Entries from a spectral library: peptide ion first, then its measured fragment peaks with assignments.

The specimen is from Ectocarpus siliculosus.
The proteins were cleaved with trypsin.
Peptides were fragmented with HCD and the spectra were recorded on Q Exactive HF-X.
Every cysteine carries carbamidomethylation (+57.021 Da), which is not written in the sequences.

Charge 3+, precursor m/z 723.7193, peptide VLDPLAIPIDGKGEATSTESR
	(175.1191, 18%) y1
	(183.1492, 33%)
	(185.1649, 62%) a2
	(211.1438, 29%)
	(213.1596, 32%) b2
	(219.1159, 41%)
	(247.1113, 26%)
	(282.1809, 66%) int(PLA)
	(326.1713, 34%) int(LDP)
	(328.1870, 23%) b3
	(360.1951, 21%)
	(367.2700, 21%)
	(395.2654, 21%) int(PLAI)
	(397.2077, 62%) int(DPLA)
	(449.1918, 27%)
	(510.2917, 23%)
	(546.2668, 14%)
	(612.2542, 49%)
	(619.2844, 13%) y12²⁺
	(626.2707, 19%)
	(711.3207, 27%)
	(715.3435, 14%) y14-H2O²⁺
	(751.3580, 13%) y7
	(780.8963, 32%) y15²⁺
	(803.4064, 100%)
	(816.4139, 28%) y16²⁺
	(858.3882, 16%)
	(872.4045, 13%)
	(873.4285, 15%)
	(902.4740, 21%)
	(918.4109, 17%)
	(919.4162, 18%) y9-H2O
	(921.4836, 33%) y18²⁺
	(937.4207, 36%) y9
	(973.4926, 22%)
	(978.9988, 14%) y19²⁺
	(1088.5388, 41%)
	(1122.5366, 22%) y11
	(1201.6224, 34%)
	(1447.7032, 72%) y14
Assignment confidence: almost certain

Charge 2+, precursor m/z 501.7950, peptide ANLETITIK
	(70.0659, 67%)
	(72.0815, 18%)
	(84.0451, 18%) imm E-H2O
	(84.0815, 21%) imm K-NH3
	(86.0971, 98%) imm L/I
	(102.0555, 35%) imm E
	(110.0719, 15%)
	(120.0811, 29%)
	(123.1172, 23%)
	(129.1025, 36%) y1-H2O
	(136.0759, 29%)
	(141.0659, 28%)
	(147.1130, 30%) y1
	(158.0925, 15%) a2
	(169.0609, 35%) b2-NH3
	(175.1192, 24%)
	(186.0876, 100%) b2
	(187.1441, 15%)
	(202.1073, 29%)
	(205.0646, 19%)
	(215.1392, 22%)
	(233.1288, 22%)
	(243.1330, 12%)
	(254.1493, 31%)
	(260.1968, 14%) y2
	(284.6832, 14%)
	(361.2454, 30%) y3
	(369.1888, 24%)
	(374.2511, 77%)
	(383.1928, 14%)
	(487.7586, 13%)
	(516.2548, 20%)
	(536.2827, 25%)
	(575.3770, 54%) y5
	(585.2776, 14%)
	(601.2709, 13%)
	(676.2860, 16%)
	(698.3130, 14%)
	(704.4202, 41%) y6
	(817.5034, 27%) y7
Assignment confidence: almost certain

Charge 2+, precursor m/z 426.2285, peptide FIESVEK
	(70.0659, 11%)
	(72.0816, 23%) imm V
	(84.0815, 17%) imm K-NH3
	(86.0971, 73%) imm L/I
	(102.0556, 5%) imm E
	(102.0919, 100%)
	(110.0717, 10%)
	(120.0812, 61%) imm F
	(123.1173, 22%)
	(128.1073, 5%)
	(129.1025, 24%) y1-H2O
	(130.0866, 8%) y1-NH3
	(136.0759, 20%)
	(143.0816, 4%)
	(147.1130, 19%) y1
	(153.0037, 7%)
	(169.1337, 5%)
	(175.1189, 6%)
	(184.1341, 4%)
	(184.1700, 10%)
	(185.1650, 13%)
	(197.1286, 16%)
	(199.1809, 7%)
	(202.1072, 7%)
	(210.0258, 7%)
	(212.0211, 18%)
	(214.0186, 7%)
	(215.1390, 9%)
	(233.1652, 41%) a2
	(238.0932, 4%)
	(258.1441, 6%) y2-H2O
	(276.1555, 7%) y2
	(284.6840, 8%)
	(294.1816, 7%)
	(325.7227, 5%)
	(334.7281, 6%)
	(462.2600, 5%) y4
	(573.2853, 5%) y5-H2O
	(591.2990, 20%) y5
	(608.3050, 6%)
Assignment confidence: almost certain